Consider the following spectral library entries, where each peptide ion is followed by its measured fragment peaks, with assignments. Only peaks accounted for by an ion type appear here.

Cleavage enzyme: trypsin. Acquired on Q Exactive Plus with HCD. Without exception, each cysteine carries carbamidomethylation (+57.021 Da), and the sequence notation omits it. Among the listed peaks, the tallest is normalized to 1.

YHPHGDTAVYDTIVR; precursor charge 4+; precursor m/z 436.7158
```
136.076	1.00 (Y immonium)
158.092	0.06 (y1-NH3)
175.119	0.38 (y1)
185.165	0.08 (int(IV-CO))
187.144	0.16 (int(TI-CO))
197.128	0.04 (int(TI-H2O))
213.160	0.04 (int(IV))
215.139	0.05 (int(TI))
235.118	0.05 (int(HP))
257.161	0.08 (y2-NH3)
274.188	0.35 (y2)
279.098	0.06 (int(YD))
301.130	0.16 (b2)
354.145	0.04 (b6 2+)
387.272	0.21 (y3)
395.667	0.10 (b7-H2O 2+)
404.673	0.07 (b7 2+)
407.167	0.04 (int(PHGD))
431.185	0.06 (b8-H2O 2+)
440.191	0.10 (b8 2+)
488.319	0.25 (y4)
579.252	0.10 (int(PHGDTA))
585.336	0.11 (y5-H2O)
603.347	0.16 (y5)
748.398	0.07 (y6-H2O)
861.365	0.05 (b8-H2O)
879.375	0.14 (b8)
978.443	0.04 (b9)
```
Confidence: 99%

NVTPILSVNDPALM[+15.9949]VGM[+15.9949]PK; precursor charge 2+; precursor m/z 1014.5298
```
183.149	0.51 (int(PI-CO))
186.124	0.48 (a2)
197.091	0.13 (b2-NH3)
201.123	0.13 (int(VT))
211.144	0.86 (int(PI))
214.119	0.92 (b2)
244.166	0.38 (y2)
282.180	0.09 (int(PAL))
297.154	0.12 (b3-H2O)
298.139	0.16 (b3-NH3)
312.191	0.36 (int(TPI))
315.167	0.55 (b3)
324.228	0.49 (int(PIL))
384.226	0.09 (y4-CH4SO)
411.261	0.23 (int(VTPI))
425.273	0.15 (int(TPIL))
448.224	0.26 (y4)
525.299	0.11 (b5)
547.293	0.21 (y5)
621.365	0.11 (b6-NH3)
624.369	0.09 (int(PILSVN))
630.327	0.25 (y6-CH4SO)
694.327	0.19 (y6)
807.404	0.11 (y7)
825.446	0.19 (y16-CH4SO 2+)
857.448	0.19 (y16 2+)
911.501	0.91 (y9-CH4SO)
975.500	1.00 (y9)
1026.528	0.20 (y10-CH4SO)
1090.526	0.23 (y10)
1140.573	0.42 (y11-CH4SO)
1204.572	0.45 (y11)
1303.637	0.20 (y12)
1326.674	0.56 (y13-CH4SO)
1390.670	0.48 (y13)
1503.768	0.18 (y14)
1713.875	0.13 (y16)
```
Confidence: 99%